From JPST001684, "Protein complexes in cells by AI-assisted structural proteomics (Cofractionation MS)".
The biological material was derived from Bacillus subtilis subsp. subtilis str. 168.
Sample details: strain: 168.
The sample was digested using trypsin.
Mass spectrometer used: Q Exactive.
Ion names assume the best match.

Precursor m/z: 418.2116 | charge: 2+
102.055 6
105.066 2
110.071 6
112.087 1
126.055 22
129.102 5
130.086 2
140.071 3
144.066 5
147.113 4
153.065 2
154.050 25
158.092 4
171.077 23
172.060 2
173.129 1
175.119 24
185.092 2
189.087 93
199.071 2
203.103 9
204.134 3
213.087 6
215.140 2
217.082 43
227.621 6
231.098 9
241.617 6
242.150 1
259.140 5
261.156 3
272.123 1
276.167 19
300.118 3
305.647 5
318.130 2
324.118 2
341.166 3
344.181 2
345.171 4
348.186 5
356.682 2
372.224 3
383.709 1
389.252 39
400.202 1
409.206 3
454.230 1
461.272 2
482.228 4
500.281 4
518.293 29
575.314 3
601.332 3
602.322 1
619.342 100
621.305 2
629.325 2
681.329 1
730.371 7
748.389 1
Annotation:
102.06,Imm-E
112.09,Imm-R-NH3
158.09,y1-NH3
175.12,y1
189.09,a2
199.07,b2-H2O
203.10,int(ET-CO)
213.09,int(ET-H2O)
215.14,int(LT)
217.08,b2
231.10,int(ET)
259.14,y2-NH3
276.17,y2
300.12,b3-H2O
318.13,b3
344.18,int(TEL)
372.22,y3-NH3
389.25,y3
409.21,parent-H2O^2
500.28,y4-H2O
518.29,y4
601.33,y5-H2O
619.34,y5
730.37,y6-H2O
748.39,y6
Potential peptides:
1. SETELTR, 99%
Elemental formula: C33H58N10O15; Calculated monoisotopic mass: 834.4083 Da; Error: +0.4 ppm; Cleavages seen: 6 of 6; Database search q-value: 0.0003; Precursor neutral mass: 834.409 Da; Residues the ladder does not order: none